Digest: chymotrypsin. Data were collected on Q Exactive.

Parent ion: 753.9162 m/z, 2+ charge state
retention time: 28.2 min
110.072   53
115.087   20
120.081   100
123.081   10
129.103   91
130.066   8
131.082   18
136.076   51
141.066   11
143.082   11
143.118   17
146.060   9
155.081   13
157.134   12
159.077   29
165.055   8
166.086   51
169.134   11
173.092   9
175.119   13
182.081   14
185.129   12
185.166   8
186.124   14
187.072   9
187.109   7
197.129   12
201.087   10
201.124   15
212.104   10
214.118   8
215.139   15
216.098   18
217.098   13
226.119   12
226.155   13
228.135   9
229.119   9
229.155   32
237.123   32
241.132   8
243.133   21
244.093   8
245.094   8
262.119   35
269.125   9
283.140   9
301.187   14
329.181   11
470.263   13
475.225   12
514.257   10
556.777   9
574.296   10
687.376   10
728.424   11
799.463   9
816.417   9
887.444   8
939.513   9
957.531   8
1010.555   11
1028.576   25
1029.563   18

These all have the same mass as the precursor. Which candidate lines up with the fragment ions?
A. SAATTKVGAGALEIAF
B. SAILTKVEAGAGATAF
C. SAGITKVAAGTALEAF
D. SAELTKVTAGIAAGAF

Option C, SAGITKVAAGTALEAF. Matching b and y ions: 4 for A, 3 for B, 9 for C and 3 for D.

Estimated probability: 99%
Peak annotations:
m/z 120.081: immonium F
m/z 166.086: y1
m/z 237.123: y2
m/z 159.077: b2
m/z 1028.576: b12
m/z 131.082: a2
m/z 216.098: b3
m/z 301.187: a4
m/z 470.263: b11-H2O++
m/z 1010.555: b12-H2O
m/z 728.424: b8
m/z 329.181: b4
m/z 141.066: b2-H2O
m/z 799.463: b9
m/z 939.513: b11-H2O
m/z 957.531: b11